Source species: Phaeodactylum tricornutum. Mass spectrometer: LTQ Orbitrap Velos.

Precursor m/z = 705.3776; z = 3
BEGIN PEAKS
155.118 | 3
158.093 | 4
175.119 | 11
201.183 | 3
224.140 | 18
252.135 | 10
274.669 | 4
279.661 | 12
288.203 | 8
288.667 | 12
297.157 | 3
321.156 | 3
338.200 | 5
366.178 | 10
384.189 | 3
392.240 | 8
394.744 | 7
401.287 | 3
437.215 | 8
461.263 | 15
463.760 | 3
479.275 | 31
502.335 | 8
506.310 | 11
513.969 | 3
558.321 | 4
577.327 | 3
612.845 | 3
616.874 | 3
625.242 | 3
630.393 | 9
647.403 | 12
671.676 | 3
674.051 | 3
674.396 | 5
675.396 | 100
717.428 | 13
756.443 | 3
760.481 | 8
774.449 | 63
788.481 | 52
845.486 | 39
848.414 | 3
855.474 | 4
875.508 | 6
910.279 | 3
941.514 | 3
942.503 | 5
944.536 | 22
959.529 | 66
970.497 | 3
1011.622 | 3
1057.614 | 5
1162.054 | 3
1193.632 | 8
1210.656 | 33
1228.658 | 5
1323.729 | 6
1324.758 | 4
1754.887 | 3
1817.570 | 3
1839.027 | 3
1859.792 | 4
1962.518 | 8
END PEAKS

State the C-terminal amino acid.
It is arginine (R).

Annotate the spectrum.
ion	m/z
y1-NH3	158.093
y1	175.119
y2	288.203
b1	392.240
y3	401.287
b2-H2O	461.263
b2	479.275
y4	502.335
b3-H2O	558.321
y5	630.393
a4	647.403
b4	675.396
y6	717.428
y7-H2O	756.443
a5	760.481
y7	774.449
b5	788.481
y8	845.486
b6	875.508
y9-H2O	941.514
y9-NH3	942.503
b7-H3PO4	944.536
y9	959.529
b8-H3PO4	1057.614
y12-H3PO4	1228.658

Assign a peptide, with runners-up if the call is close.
{"[iTRAQ8plex]-SSPVLSS[Phospho]LNAGSQTLLR": "95%"}

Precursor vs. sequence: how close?
Referenced to the computed m/z of 705.3768, the error is +1.1 ppm.

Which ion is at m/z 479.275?
That's b2 at m/z 479.275, in other words the first 2 residues (SS), charge 1+.

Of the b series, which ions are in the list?
b1, b2, b4, b5 and b6.

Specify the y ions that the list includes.
y1, y2, y3, y4, y5, y6, y7, y8 and y9.